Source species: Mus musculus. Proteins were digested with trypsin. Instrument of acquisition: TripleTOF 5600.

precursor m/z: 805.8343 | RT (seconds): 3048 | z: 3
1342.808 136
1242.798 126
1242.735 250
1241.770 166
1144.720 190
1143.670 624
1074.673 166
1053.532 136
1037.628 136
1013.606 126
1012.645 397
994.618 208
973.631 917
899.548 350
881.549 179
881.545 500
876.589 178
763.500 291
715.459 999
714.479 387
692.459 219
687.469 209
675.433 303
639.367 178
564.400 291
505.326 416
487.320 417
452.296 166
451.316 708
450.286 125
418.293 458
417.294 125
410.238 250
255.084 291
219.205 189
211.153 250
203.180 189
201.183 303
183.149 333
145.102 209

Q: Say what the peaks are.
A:
y1 451.316
y2 564.400
y3 692.459
y4 763.500
y5 876.589
y6 973.631
y6^2 487.320
y7 1074.673
b1 418.293
b2 505.326
b4 715.459
b6 899.548
b7 1012.645
b8 1143.670
b9 1242.735
y3-17 675.433
b6-18 881.545
b7-18 994.618
a4 687.469
int(PLAQ) 410.238

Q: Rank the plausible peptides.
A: (+304.21)-LSPLPSLMVVTPLAQIK(+304.21) (confidence 99%)

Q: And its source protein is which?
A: BCAS3 microtubule associated cell migration factor (Bcas3, Q8CCN5), residues 517 to 533.

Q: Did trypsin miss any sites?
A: None.

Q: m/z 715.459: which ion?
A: m/z: 715.459 | Ion: b4 | Description: the first 4 residues (LSPL), charge 1+

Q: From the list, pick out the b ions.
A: b1, b2, b4, b6, b7, b8 and b9.